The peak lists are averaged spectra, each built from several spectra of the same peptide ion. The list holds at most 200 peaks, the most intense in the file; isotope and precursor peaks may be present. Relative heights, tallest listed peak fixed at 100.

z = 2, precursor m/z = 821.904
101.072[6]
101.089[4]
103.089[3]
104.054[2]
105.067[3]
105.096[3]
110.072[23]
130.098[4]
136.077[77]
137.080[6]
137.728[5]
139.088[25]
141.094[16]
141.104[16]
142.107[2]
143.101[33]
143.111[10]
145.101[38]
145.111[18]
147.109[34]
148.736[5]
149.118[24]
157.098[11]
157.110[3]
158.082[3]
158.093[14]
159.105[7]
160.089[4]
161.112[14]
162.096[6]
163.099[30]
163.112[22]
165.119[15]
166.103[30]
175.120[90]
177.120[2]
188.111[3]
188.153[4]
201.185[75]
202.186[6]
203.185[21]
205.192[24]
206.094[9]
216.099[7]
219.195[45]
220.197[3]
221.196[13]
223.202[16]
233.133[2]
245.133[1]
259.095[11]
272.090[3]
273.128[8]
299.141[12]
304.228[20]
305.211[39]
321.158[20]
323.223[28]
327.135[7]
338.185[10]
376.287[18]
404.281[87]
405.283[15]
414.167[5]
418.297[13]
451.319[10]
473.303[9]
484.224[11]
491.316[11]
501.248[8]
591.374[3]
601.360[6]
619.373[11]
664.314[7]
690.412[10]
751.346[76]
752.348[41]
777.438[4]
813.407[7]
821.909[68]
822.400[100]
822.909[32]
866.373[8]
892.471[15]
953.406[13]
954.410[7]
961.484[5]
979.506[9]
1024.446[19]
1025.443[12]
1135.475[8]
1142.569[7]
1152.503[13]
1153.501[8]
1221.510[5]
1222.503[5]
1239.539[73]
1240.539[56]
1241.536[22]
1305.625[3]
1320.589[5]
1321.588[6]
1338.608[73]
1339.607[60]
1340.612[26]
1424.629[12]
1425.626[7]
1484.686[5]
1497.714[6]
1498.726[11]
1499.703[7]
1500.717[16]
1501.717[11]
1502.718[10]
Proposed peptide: [iTRAQ8plex]-VSQASDSYYYR
Reliability: 0.99
Elemental formula: C66[13C]7H107N18[15N]O24; Theoretical neutral mass: 1641.7942 Da; Share of listed intensity explained: 52%; Bond coverage: 10 of 10; From protein: Protein ElaB (elaB, P0AEH5); Residues: 54-64; Species: Escherichia coli; Order not shown by the fragments: none
Fragment annotation:
| m/z | ion |
|---|---|
| 101.072 | immonium Q |
| 136.077 | immonium Y |
| 137.080 | immonium Y isotope |
| 157.110 | y1-H2O |
| 158.093 | y1-NH3 |
| 175.120 | y1 |
| 216.099 | internal SQ |
| 299.141 | internal YY-CO |
| 305.211 | whole tag |
| 321.158 | y2-NH3 |
| 327.135 | internal YY |
| 338.185 | y2 |
| 376.287 | a1 |
| 404.281 | b1 |
| 405.283 | b1 isotope |
| 414.167 | internal SYY |
| 473.303 | b2-H2O |
| 484.224 | y3-NH3 |
| 491.316 | b2 |
| 501.248 | y3 |
| 601.360 | b3-H2O |
| 619.373 | b3 |
| 664.314 | y4 |
| 690.412 | b4 |
| 751.346 | y5 |
| 752.348 | y5 isotope |
| 821.909 | precursor++ |
| 822.400 | precursor++ isotope |
| 822.909 | precursor++ 2nd isotope |
| 866.373 | y6 |
| 892.471 | b6 |
| 953.406 | y7 |
| 954.410 | y7 isotope |
| 979.506 | b7 |
| 1024.446 | y8 |
| 1025.443 | y8 isotope |
| 1135.475 | y9-NH3 |
| 1142.569 | b8 |
| 1152.503 | y9 |
| 1153.501 | y9 isotope |
| 1239.539 | y10 |
| 1240.539 | y10 isotope |
| 1241.536 | y10 2nd isotope |
| 1305.625 | b9 |

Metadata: Origin (species): Escherichia coli. Note that fragmentation was by HCD.